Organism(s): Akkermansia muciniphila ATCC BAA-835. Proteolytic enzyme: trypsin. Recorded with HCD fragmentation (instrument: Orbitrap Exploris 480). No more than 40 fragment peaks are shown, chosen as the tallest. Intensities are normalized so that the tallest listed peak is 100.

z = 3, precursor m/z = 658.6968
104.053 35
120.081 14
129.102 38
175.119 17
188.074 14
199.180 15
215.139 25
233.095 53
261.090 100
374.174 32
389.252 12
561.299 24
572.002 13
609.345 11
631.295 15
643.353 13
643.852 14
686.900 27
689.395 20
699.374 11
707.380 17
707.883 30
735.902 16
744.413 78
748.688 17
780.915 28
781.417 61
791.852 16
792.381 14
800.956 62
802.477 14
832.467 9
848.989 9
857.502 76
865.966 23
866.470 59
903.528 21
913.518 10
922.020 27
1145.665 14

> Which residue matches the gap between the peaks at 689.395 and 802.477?
Spacing 113.082 -> leucine or isoleucine (L/I), residue mass 113.084.

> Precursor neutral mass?
The m/z less the proton mass (1.00728), all multiplied by 3, is 1973.069 Da.

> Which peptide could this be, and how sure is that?
  MELIDNINKTLKGDLTR (high)

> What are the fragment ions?
261.090: b2, 744.413: y13²⁺, 857.502: y15²⁺, 800.956: y14²⁺, 233.095: a2, 104.053: immonium M, 374.174: b3, 922.020: y16²⁺, 686.900: y12²⁺, 215.139: internal TL, 561.299: y5, 903.528: y8, 689.395: y6, 175.119: y1, 735.902: b13²⁺, 643.852: b11²⁺ M+1, 1145.665: y10, 802.477: y7, 643.353: b11²⁺, 572.002: y15³⁺, 389.252: y3, 848.989: y15-NH3²⁺